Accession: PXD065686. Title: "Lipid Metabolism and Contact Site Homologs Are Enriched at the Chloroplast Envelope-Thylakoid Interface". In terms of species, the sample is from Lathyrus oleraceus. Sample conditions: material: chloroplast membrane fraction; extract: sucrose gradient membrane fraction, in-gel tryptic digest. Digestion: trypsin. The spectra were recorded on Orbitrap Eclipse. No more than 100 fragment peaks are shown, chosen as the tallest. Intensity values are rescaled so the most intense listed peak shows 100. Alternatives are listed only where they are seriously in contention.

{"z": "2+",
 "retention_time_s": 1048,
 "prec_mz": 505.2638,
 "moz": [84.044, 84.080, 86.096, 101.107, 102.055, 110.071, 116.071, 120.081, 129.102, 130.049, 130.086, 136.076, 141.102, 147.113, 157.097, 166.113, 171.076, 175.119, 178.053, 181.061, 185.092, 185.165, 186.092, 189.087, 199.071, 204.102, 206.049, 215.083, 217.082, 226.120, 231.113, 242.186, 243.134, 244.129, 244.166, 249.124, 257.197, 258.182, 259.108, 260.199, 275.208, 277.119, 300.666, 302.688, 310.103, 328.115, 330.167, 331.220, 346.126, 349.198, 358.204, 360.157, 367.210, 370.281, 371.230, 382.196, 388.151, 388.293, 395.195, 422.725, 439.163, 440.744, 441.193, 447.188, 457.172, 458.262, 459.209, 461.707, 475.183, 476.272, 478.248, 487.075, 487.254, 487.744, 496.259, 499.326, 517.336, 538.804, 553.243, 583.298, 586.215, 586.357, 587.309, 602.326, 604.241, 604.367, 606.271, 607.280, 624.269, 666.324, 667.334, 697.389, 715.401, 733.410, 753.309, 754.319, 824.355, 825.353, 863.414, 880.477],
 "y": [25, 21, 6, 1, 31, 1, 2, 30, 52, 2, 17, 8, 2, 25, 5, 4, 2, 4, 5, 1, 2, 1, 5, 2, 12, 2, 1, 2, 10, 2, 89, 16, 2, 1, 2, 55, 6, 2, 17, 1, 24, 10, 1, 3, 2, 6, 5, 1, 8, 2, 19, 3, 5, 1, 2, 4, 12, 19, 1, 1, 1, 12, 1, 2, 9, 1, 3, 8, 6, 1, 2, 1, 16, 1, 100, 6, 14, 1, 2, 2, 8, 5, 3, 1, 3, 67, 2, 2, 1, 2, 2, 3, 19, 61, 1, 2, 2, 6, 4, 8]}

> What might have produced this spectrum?
#1 EFESELKK: firm

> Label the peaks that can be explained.
147.113 is y1, 275.208 is y2, 388.293 is y3, 517.336 is y4, 604.367 is y5, 302.688 is y5²⁺, 733.410 is y6, 367.210 is y6²⁺, 880.477 is y7, 440.744 is y7²⁺, 277.119 is b2, 863.414 is b7, 129.102 is y1-H2O, 130.086 is y1-NH3, 257.197 is y2-H2O, 258.182 is y2-NH3, 370.281 is y3-H2O, 499.326 is y4-H2O, 586.357 is y5-H2O, 715.401 is y6-H2O, 358.204 is y6-H2O²⁺, 259.108 is b2-H2O, 388.151 is b3-H2O, 475.183 is b4-H2O, 102.055 is a1, 249.124 is a2, 496.259 is prec-H2O²⁺, 189.087 is internal ES-CO, 199.071 is internal ES-H2O, 217.082 is internal ES, 242.186 is internal LK, 243.134 is internal EL, 328.115 is internal ESE-H2O, 330.167 is internal SEL, 346.126 is internal ESE, 371.230 is internal ELK, 458.262 is internal SELK, 459.209 is internal ESEL, 84.044 is Imm-E-H2O, 84.080 is Imm-K-NH3, 86.096 is Imm-L/I, 101.107 is Imm-K, 120.081 is Imm-F

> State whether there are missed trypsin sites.
Cleavage did not occur after K7; the total is 1.

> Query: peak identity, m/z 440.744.
The ion y7²⁺ accounts for m/z 440.744: the last 7 residues (FESELKK), charge 2+.

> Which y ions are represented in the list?
y1, y2, y3, y4, y5, y6 and y7.

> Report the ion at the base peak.
The peak at m/z 496.259 comes from prec-H2O²⁺, that is, the whole peptide after loss of water.